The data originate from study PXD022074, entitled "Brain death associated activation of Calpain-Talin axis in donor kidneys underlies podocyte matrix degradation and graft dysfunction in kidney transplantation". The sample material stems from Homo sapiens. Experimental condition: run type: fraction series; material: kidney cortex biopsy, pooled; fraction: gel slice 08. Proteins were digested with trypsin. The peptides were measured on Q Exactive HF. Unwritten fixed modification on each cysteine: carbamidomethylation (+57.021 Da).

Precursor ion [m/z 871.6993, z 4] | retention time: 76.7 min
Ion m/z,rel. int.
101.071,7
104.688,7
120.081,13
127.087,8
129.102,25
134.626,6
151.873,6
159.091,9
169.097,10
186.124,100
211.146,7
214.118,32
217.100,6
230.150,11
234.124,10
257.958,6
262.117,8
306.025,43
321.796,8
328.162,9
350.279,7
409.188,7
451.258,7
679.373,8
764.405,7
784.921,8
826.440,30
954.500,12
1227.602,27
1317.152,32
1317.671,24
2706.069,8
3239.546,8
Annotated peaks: 101.071: immonium Q, 120.081: immonium F, 159.091: immonium W, 186.124: a2+, 214.118: b2+, 230.150: int TK, 234.124: int NF-CO, 262.117: int NF, 328.162: b3+, 409.188: int NFF, 679.373: y6+, 826.440: y7+, 954.500: y8+, 1227.602: y10+
What it could be:
- NVNFFTKPPIGTWDQVAEVLSWQFSSTTKR | fairly confident
Modified residues: none; Precursor mass error: +1.7 ppm; Share of listed intensity explained: 55%; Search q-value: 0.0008; Organism: Homo sapiens; Neutral mass: 3482.768 Da